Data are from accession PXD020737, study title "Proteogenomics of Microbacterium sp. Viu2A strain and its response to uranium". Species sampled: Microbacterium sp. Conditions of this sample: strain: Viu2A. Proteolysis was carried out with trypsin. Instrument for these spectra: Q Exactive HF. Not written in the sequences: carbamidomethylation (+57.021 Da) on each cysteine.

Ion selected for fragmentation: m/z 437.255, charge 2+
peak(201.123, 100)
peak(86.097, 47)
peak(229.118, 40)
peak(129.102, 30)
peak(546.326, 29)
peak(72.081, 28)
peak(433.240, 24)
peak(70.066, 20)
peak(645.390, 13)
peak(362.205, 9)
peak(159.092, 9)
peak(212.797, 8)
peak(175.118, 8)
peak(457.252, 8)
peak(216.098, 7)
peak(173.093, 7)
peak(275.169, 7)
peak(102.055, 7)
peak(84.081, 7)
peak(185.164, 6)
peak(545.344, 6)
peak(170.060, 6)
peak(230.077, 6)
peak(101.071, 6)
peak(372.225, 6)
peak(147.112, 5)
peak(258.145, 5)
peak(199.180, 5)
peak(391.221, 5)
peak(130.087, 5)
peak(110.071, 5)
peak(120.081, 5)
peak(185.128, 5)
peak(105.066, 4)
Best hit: DLVIASQK (confidence 0.99)
Modifications: none | Formula: C38H68N10O13 | Theoretical neutral mass: 872.4967 Da | Bonds covered: 6 of 7 | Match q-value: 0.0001 | Protein match: Carbamoyl phosphate synthase small chain (carA, A0A4Y4B5E5) | Residues: 382-389
Assigned peaks:
- imm. V, 72.08
- imm. K-NH3, 84.08
- imm. L/I, 86.10
- imm. Q, 101.07
- y1-H2O+, 129.10
- y1-NH3+, 130.09
- y1+, 147.11
- internal-IA, 185.13
- a2+, 201.12
- internal-SQ, 216.10
- b2+, 229.12
- y2-NH3+, 258.15
- y2+, 275.17
- y3+, 362.21
- y4+, 433.24
- y5+, 546.33
- y6+, 645.39